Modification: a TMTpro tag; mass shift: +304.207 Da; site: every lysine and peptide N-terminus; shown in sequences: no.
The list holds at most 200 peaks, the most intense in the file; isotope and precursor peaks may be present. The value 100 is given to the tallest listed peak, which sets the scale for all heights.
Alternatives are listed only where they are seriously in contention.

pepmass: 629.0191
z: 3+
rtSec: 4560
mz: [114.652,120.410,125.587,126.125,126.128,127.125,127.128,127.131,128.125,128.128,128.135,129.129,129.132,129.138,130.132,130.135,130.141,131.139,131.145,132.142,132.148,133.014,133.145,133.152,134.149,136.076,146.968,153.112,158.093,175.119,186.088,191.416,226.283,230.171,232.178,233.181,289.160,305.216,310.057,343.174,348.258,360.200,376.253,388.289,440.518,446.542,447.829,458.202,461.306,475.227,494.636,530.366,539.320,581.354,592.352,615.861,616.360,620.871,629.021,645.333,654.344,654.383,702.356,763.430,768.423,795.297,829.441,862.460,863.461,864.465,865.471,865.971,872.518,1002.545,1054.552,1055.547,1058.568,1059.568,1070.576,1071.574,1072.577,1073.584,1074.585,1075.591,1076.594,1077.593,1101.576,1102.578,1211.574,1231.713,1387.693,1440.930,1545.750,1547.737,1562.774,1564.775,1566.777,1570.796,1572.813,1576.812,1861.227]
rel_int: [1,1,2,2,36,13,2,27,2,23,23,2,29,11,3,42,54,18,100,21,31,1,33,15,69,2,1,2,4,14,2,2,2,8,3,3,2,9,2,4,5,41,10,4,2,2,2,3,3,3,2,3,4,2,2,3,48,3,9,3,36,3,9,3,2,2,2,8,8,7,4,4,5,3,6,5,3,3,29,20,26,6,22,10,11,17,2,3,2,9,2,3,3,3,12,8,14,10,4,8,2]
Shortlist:
1. AYDPKGGLDNAR (99%)
Modifications: only the fixed ones
Monoisotopic mass: 1884.0351 Da
Explained intensity: 70%
Cleavages seen: 8 of 11
From protein: Glutamine synthetase (Glul, P15105)
Precursor neutral mass: 1884.035 Da
Marked peaks: 126.125 reporter ion, 126.128 reporter ion, 127.125 reporter ion, 127.128 reporter ion, 127.131 reporter ion, 128.125 reporter ion, 128.128 reporter ion, 128.135 reporter ion, 129.129 reporter ion, 129.132 reporter ion, 129.138 reporter ion, 130.132 reporter ion, 130.135 reporter ion, 130.141 reporter ion, 131.139 reporter ion, 131.145 reporter ion, 132.142 reporter ion, 132.148 reporter ion, 133.145 reporter ion, 133.152 reporter ion, 134.149 reporter ion, 136.076 immonium Y, 158.093 y1-NH3+, 175.119 y1+, 186.088 internal-NA, 305.216 tag ion, 343.174 y3-NH3+, 348.258 a1+, 360.200 y3+, 376.253 b1+, 458.202 y4-NH3+, 475.227 y4+, 530.366 internal-PK, 539.320 b2+, 592.352 b5++, 616.360 y9++, 620.871 b6++, 629.021 prec+++, 645.333 y6+, 654.344 b3+, 702.356 y7+, 763.430 b9++, 872.518 internal-PKGGLD, 1231.713 y9+

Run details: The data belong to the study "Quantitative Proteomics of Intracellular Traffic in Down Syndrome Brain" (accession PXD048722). The sample was prepared from Mus musculus. Conditions of this sample: strain: Ts65Dn x B6C3F1 offspring; material: cerebral cortex synaptic fraction; extract: Triton-insoluble synaptic fraction. Digestion was done with trypsin. Data were collected on Orbitrap Fusion.